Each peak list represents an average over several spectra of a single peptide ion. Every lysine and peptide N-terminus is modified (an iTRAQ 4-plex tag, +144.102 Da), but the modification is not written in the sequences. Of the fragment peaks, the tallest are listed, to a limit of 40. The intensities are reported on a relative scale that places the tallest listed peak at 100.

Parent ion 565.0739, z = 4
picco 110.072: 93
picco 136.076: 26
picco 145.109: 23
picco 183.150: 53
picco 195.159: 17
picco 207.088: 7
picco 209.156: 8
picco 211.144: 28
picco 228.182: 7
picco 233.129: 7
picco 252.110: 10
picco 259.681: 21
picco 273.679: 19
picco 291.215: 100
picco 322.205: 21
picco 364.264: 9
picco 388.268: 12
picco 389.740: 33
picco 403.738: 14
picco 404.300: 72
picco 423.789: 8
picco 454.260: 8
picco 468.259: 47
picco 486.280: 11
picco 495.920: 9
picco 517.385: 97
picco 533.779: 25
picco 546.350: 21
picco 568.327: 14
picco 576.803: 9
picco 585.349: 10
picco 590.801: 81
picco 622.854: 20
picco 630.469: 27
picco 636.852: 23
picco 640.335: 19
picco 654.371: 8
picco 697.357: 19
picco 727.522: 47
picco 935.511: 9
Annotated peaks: y1 +K = 291.215, y2 +L = 404.300, y3 +L = 517.385, y4 +I = 630.469, y5 +P = 727.522, y5^2 = 364.264, b1^2 +K = 209.156, b2 +E = 546.350, b2^2 = 273.679, b3^2 +P = 322.205, b4^2 +Y = 403.738, b5 +E = 935.511, b5^2 = 468.259, b6^2 +M = 533.779, b7^2 +N = 590.801, b8^2 +V = 640.335, b9^2 +N = 697.357, PI-CO internal = 183.150, PI internal = 211.144, NH internal = 252.110, immonium H = 110.072, immonium Y = 136.076, tag ion = 145.109
Interpretation: KEPYEMNVNHPILLK
Confidence: almost certain, 99%
Calculated monoisotopic mass: 2256.2666 Da
Intensity explained: 79%
Backbone bonds with an ion: 14 of 14
Stretches of unproven order: none

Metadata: The sample is from Plasmodium falciparum. Fragmentation method: HCD.